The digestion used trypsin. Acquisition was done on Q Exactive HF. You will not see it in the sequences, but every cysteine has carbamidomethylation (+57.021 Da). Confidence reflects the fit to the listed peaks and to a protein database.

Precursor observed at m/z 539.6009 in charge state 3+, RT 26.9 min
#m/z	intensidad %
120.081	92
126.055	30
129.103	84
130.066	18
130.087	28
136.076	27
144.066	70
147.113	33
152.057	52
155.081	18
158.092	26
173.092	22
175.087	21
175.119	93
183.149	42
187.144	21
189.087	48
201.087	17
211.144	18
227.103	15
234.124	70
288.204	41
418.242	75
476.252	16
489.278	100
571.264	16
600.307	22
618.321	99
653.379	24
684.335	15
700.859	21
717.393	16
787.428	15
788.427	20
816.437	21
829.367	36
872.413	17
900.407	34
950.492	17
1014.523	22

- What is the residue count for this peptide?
  Its length is 15 residues.

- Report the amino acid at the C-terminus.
  Arginine, written R.

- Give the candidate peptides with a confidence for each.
  DTTERPEAVEAGSVR (0.99)

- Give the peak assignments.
    158.092 y1-NH3
  173.092 int(EA-CO)
  175.119 y1
  189.087 a2
  201.087 int(EA)
  227.103 int(PE)
  418.242 y4
  489.278 y5
  600.307 y6-H2O
  618.321 y6
  700.859 y13++
  717.393 y7
  788.427 y8
  829.367 b7
  872.413 a8
  900.407 b8
  1014.523 y10

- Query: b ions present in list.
  b7 and b8.

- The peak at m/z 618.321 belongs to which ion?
  m/z 618.321 is due to y6, that is, the last 6 residues (EAGSVR), charge 1+.